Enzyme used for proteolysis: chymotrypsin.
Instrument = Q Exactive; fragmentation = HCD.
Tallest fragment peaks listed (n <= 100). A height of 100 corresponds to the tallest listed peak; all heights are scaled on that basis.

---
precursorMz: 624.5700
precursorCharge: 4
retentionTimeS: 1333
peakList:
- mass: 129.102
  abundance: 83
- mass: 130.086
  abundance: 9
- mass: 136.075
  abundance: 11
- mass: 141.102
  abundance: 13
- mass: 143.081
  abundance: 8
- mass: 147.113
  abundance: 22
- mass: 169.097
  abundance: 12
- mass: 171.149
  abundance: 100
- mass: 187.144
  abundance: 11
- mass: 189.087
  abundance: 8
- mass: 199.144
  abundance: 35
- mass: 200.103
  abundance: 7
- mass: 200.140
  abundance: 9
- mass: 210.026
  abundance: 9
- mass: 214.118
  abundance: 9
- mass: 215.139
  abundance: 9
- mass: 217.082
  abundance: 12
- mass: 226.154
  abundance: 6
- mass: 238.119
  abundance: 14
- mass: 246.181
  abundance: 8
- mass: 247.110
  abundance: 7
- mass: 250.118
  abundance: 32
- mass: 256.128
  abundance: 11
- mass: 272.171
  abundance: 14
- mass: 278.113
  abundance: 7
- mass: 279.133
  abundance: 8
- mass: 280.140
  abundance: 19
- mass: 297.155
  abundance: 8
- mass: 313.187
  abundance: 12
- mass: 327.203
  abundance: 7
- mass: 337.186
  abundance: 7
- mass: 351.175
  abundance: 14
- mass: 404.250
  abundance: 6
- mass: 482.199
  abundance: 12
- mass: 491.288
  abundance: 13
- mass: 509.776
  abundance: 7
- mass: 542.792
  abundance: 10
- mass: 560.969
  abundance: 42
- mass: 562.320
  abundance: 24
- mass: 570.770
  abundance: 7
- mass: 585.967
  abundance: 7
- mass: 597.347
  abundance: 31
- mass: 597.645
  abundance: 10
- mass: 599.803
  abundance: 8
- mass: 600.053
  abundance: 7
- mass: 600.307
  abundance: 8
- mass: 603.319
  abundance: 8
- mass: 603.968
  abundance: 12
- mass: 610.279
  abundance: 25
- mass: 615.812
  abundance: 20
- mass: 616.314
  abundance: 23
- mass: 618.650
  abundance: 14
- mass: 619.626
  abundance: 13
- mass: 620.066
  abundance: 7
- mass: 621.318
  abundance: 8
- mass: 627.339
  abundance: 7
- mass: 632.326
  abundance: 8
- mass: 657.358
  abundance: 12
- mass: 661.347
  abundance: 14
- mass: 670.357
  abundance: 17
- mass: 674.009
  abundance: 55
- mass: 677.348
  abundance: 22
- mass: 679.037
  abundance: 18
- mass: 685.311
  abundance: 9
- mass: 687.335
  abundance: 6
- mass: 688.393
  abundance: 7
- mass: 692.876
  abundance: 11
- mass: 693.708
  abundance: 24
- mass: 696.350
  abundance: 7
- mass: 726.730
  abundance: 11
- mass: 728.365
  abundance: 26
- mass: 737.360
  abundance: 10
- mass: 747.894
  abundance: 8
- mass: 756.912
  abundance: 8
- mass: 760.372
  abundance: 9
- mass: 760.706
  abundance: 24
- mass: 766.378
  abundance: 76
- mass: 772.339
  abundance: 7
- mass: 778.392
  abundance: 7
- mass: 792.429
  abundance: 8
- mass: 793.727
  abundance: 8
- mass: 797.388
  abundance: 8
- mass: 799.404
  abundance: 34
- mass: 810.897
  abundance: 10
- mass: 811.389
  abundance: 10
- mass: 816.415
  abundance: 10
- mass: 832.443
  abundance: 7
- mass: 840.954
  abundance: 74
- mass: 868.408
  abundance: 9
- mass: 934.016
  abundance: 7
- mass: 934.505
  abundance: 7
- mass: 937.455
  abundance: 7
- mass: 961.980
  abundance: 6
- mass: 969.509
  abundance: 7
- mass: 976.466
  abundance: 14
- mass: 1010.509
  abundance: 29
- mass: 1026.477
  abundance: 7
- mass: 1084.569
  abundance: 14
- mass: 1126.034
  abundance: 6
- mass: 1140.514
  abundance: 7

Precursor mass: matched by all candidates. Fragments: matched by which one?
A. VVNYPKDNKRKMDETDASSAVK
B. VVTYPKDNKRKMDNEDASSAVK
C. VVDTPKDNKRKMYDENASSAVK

It is A, VVNYPKDNKRKMDETDASSAVK.

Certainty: secure
Fragment matches: 171.149 = a2 | 129.102 = y1-18 | 766.378 = y20^3 | 674.009 = y18^3 | 199.144 = b2 | 799.404 = y21^3 | 1010.509 = y18^2 | 728.365 = y19^3 | 562.320 = y6 | 677.348 = y7 | 147.113 = y1 | 491.288 = y5 | 313.187 = b3 | 136.075 = imm(Y) | 816.415 = b7 | 130.086 = y1-17 | 600.307 = y21^4 13C2 | 599.803 = y21^4 | 246.181 = y2 | 778.392 = y8 | 600.053 = y21^4 13C | 620.066 = parent-18^4 | 404.250 = y4 | 961.980 = y17^2